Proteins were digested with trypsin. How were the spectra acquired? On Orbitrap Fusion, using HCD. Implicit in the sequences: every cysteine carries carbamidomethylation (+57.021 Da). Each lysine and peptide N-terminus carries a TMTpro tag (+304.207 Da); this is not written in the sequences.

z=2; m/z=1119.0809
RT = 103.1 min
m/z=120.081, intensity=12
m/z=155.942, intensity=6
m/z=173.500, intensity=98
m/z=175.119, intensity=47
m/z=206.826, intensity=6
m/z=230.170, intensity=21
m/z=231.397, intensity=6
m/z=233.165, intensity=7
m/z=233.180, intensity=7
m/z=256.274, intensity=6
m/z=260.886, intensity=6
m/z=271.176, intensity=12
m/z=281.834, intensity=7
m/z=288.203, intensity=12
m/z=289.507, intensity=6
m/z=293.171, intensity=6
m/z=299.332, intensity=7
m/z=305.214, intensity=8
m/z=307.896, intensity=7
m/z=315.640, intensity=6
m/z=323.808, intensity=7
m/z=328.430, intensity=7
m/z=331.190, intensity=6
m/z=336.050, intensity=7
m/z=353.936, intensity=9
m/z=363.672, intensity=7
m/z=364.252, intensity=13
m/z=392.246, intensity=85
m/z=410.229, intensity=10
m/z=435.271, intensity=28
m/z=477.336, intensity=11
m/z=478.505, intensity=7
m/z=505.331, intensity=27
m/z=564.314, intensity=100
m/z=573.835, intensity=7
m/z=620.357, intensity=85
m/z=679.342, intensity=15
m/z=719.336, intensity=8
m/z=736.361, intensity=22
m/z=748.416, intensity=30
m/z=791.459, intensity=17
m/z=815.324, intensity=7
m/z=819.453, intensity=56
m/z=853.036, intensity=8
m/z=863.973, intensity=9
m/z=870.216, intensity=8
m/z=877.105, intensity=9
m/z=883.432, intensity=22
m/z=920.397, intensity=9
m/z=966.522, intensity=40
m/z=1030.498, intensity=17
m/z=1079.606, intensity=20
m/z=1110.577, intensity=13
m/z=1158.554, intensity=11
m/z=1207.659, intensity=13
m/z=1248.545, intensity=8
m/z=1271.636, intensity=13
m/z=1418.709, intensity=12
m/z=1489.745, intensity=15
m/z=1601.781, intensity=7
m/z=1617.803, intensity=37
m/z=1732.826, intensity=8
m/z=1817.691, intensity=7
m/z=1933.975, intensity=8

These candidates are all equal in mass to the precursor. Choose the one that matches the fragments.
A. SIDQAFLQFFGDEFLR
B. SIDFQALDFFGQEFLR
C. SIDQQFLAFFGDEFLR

A

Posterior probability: 0.99
What each peak is: 120.081 F immonium, 175.119 y1, 271.176 y2-NH3, 288.203 y2, 305.214 whole tag, 364.252 a1, 392.246 b1, 435.271 y3, 477.336 a2, 505.331 b2, 564.314 y4, 620.357 b3, 679.342 y5, 719.336 y6-NH3, 736.361 y6, 748.416 b4, 791.459 a5, 819.453 b5, 883.432 y7, 966.522 b6, 1030.498 y8, 1079.606 b7, 1110.577 parent-NH3++, 1158.554 y9, 1207.659 b8, 1271.636 y10, 1418.709 y11, 1489.745 y12, 1617.803 y13, 1732.826 y14